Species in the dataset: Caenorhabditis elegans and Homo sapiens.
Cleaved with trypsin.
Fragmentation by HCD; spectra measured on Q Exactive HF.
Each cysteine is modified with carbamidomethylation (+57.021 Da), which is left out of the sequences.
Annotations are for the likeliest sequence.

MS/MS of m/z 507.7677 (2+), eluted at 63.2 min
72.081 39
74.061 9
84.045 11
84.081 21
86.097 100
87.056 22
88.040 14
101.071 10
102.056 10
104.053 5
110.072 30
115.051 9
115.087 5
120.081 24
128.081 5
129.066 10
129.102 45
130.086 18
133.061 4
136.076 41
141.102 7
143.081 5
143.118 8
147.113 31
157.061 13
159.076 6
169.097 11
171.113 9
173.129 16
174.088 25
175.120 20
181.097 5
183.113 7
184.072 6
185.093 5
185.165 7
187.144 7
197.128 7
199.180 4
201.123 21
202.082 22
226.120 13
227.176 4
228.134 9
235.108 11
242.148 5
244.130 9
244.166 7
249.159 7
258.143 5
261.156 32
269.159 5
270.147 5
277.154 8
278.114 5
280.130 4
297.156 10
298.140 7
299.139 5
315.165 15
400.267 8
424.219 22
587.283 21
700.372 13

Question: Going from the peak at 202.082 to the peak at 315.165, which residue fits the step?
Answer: Gap of 113.083 observed, consistent with residue mass 113.084 for leucine or isoleucine (L/I).

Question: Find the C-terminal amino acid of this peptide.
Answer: It is lysine (K).

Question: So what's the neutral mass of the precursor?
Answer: 1013.521 Da, which is the difference m/z − 1.00728 multiplied by 2.

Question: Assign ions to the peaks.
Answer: 147.113 = y1 +K, 261.156 = y2 +N, 424.219 = y3 +Y, 587.283 = y4 +Y, 700.372 = y5 +L, 202.082 = b2 +NS, 315.165 = b3 +L, 129.102 = y1-H2O, 130.086 = y1-NH3, 244.130 = y2-NH3, 184.072 = b2-H2O, 297.156 = b3-H2O, 298.140 = b3-NH3, 87.056 = a1, 174.088 = a2, 173.129 = internal-SL-CO, 183.113 = internal-SL-H2O, 199.180 = internal-LL-CO, 201.123 = internal-SL, 227.176 = internal-LL, 249.159 = internal-LY-CO, 277.154 = internal-LY, 278.114 = internal-YN, 84.081 = imm K-NH3, 86.097 = imm L/I, 136.076 = imm Y

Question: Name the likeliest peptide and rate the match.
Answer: NSLLYYNK - almost certain, 99%